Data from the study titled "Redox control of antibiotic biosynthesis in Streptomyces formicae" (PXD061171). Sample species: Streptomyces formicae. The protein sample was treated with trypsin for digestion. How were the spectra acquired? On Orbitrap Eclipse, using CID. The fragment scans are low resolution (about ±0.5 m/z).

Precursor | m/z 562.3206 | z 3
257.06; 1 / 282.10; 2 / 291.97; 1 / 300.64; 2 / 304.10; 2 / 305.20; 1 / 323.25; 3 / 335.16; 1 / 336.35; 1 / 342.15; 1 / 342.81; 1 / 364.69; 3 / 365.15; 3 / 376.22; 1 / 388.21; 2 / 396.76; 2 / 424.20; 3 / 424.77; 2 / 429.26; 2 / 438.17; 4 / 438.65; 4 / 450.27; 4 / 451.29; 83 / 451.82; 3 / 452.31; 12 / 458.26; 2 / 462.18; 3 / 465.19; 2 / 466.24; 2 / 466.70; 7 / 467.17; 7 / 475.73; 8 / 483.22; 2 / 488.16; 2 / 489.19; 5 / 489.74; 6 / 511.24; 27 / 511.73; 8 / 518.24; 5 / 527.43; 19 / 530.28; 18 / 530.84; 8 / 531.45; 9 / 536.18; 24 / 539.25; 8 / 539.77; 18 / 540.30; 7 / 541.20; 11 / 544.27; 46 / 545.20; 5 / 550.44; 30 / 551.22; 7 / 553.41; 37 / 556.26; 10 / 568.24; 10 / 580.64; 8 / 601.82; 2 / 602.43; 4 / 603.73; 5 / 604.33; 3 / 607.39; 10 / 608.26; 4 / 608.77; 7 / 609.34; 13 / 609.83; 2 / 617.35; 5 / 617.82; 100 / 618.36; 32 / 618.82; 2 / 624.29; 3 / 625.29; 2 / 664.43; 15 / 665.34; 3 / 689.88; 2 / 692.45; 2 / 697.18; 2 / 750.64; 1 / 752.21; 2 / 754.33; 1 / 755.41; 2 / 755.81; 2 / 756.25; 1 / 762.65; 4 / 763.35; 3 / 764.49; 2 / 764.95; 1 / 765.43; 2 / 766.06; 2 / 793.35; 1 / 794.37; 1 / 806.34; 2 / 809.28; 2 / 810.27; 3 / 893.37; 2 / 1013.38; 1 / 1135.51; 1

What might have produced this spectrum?
(+304.21)-TTANGGSGAGGVK(+304.21), 0.99

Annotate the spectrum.
mz,ion
451.29,y1
475.73,b8++
511.24,b9++
530.84,b10-H2O++
539.77,b10++
550.44,y2
568.24,b11++
607.39,y3
608.26,y3 13C
617.82,b12++
664.43,y4
665.34,y4 13C
692.45,b4

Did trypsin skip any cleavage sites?
No, none.

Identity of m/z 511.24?
Assignment for m/z 511.24: b9++, i.e. the first 9 residues (TTANGGSGA), charge 2+.